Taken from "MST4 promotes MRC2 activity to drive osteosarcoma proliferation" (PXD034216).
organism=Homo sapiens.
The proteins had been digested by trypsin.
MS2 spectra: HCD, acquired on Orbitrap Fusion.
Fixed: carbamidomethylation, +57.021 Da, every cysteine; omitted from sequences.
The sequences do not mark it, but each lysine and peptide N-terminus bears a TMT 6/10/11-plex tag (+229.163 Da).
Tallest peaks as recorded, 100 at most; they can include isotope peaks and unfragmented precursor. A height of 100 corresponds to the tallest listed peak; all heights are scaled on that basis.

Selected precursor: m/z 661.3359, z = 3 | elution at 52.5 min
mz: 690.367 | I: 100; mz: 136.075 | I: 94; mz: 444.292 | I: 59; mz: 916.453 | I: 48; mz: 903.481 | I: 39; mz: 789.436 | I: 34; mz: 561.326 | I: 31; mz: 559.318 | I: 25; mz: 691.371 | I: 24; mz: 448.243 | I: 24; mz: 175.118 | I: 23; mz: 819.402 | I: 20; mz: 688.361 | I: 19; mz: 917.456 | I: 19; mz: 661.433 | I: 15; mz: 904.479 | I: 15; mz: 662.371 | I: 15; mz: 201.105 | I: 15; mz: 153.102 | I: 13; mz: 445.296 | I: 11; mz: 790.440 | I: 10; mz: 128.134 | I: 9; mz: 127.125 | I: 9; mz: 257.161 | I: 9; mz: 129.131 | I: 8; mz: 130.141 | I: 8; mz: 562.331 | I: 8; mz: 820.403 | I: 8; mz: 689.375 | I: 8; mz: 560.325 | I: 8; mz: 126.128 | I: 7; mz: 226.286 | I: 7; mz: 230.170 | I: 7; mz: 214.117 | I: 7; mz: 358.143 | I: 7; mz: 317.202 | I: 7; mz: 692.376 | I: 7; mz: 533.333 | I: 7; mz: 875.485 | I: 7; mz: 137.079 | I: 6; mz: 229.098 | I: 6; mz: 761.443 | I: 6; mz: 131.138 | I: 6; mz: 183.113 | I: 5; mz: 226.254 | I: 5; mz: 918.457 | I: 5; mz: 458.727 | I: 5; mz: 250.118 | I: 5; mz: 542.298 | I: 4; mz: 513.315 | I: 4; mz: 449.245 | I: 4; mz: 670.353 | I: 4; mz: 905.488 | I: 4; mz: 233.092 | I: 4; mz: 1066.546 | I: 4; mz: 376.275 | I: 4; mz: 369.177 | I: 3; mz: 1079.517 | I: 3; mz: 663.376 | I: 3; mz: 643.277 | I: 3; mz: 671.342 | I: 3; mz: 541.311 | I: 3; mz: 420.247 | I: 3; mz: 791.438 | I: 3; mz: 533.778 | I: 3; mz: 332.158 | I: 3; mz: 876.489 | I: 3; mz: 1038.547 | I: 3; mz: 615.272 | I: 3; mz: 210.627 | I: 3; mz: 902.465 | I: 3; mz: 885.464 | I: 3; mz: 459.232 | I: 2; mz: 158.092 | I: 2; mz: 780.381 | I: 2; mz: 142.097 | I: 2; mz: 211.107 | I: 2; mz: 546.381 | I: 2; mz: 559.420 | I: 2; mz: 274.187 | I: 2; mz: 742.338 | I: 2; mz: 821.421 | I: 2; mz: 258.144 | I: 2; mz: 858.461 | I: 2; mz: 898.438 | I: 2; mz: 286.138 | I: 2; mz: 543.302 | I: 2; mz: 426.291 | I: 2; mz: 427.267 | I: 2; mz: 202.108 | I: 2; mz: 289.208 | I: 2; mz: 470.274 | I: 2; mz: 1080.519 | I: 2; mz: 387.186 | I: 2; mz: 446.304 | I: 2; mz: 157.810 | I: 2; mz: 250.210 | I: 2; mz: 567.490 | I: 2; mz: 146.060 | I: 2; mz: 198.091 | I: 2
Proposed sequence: SMLEVNYPMEN(deam)GIVR [very strong]
Elemental formula: C83[13C]4H141N20[15N]O27S2
Error: +0.4 ppm
Bond coverage: 13 of 14
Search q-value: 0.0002
Residues the ladder does not order: G12-I13
Peaks accounted for: 126.13 reporter ion, 127.13 reporter ion, 128.13 reporter ion, 129.13 reporter ion, 130.14 reporter ion, 131.14 reporter ion, 136.08 Y immonium, 137.08 Y immonium isotope, 158.09 y1-NH3, 175.12 y1, 201.11 internal PM-CO, 202.11 internal PM-CO isotope, 214.12 internal VN, 229.10 internal PM, 230.17 cleaved tag, 257.16 y2-NH3, 274.19 y2, 286.14 internal N(deam)GI, 289.21 a1, 317.20 b1, 358.14 internal PME, 420.25 a2, 427.27 y4-NH3, 444.29 y4, 445.30 y4 isotope, 448.24 b2, 449.25 b2 isotope, 458.73 y8++, 459.23 y8++ isotope, 533.33 a3, 542.30 y5-NH3, 543.30 y5-NH3 isotope, 559.32 y5, 560.33 y5 isotope, 561.33 b3, 562.33 b3 isotope, 643.28 internal PMEN(deam)GI, 662.37 a4, 663.38 a4 isotope, 670.35 y6-H2O, 688.36 y6, 690.37 b4, 691.37 b4 isotope, 692.38 b4 2nd isotope, 761.44 a5, 789.44 b5, 790.44 b5 isotope, 791.44 b5 2nd isotope, 819.40 y7, 820.40 y7 isotope, 875.49 a6, 876.49 a6 isotope, 885.46 b6-H2O, 898.44 y8-H2O, 903.48 b6, 904.48 b6 isotope, 905.49 b6 2nd isotope, 916.45 y8, 917.46 y8 isotope, 918.46 y8 2nd isotope, 1038.55 a7, 1066.55 b7, 1079.52 y9, 1080.52 y9 isotope